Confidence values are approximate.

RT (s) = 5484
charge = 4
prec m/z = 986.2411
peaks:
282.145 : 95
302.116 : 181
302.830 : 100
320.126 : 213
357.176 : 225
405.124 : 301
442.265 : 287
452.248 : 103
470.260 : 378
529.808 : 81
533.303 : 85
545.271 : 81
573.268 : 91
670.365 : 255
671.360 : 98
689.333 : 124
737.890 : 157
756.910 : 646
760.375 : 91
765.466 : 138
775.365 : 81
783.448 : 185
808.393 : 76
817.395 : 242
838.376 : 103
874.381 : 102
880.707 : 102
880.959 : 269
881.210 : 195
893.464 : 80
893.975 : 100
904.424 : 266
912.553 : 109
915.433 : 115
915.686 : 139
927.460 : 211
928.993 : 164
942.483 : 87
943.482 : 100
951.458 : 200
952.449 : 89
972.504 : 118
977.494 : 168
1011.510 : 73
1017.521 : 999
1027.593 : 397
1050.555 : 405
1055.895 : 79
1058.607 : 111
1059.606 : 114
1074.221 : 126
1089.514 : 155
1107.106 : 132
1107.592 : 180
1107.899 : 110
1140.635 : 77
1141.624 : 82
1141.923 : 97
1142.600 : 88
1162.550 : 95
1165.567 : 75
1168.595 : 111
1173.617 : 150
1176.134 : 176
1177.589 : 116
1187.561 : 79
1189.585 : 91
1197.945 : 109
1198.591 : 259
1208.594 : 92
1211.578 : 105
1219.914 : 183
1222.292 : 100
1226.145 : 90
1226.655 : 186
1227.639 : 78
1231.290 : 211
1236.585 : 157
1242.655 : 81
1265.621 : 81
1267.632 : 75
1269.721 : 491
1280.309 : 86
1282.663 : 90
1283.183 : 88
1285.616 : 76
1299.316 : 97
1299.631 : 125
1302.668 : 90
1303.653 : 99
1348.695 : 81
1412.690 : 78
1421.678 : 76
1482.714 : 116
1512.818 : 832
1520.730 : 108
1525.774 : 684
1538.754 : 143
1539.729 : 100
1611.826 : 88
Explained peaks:
m/z 533.303: y5
m/z 670.365: y6 +H
m/z 783.448: y7 +I
m/z 1058.607: y9 +FK
m/z 529.808: y9++
m/z 1173.617: y10 +D
m/z 1302.668: y11 +E
m/z 1512.818: y13 +PL
m/z 756.910: y13++
m/z 893.464: y16++ +SSV
m/z 928.993: y17++ +A
m/z 1050.555: y20++ +GSV
m/z 1107.106: y21++ +I
m/z 1226.145: y23++ +TH
m/z 1525.774: y28++
m/z 1017.521: y28+++
m/z 1074.221: y30+++ +GI
m/z 1107.899: y31+++ +T
m/z 320.126: b3 +SMT
m/z 302.116: b3-H2O
m/z 405.124: b4-H2O
m/z 874.381: b9-H2O
m/z 357.176: internal-PTTG
m/z 470.260: internal-PTTGI
m/z 1059.606: y9 isotope
m/z 1226.655: y23++ isotope
Top candidate: SMTCPTTGIPEEMLTHIGSVASSVPLEDFKIHTGLSR
Certainty: 0.90
PTMs: none | Chemical formula: C170H277N45O56S3 | Calculated mass: 3940.9373 Da | Matched intensity: 42% | Bonds covered: 16 of 36 | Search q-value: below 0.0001 | Source protein: 2-oxoglutarate dehydrogenase-like, mitochondrial (Ogdhl, E9Q7L0) | Species: Mus musculus | Precursor neutral mass: 3940.935 Da | Order not fixed by the main ion series: S1-T3, C4-T6, G8-I9, P10-L14, T15-H16, G18-V20, S22-V24, P25-L26, F29-K30, T33-R37

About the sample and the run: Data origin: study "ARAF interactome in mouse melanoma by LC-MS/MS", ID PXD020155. Origin (species): Mus musculus. Digestion was done with trypsin. The peptide ions were fragmented by HCD; the mass spectrometer was Q Exactive HF-X.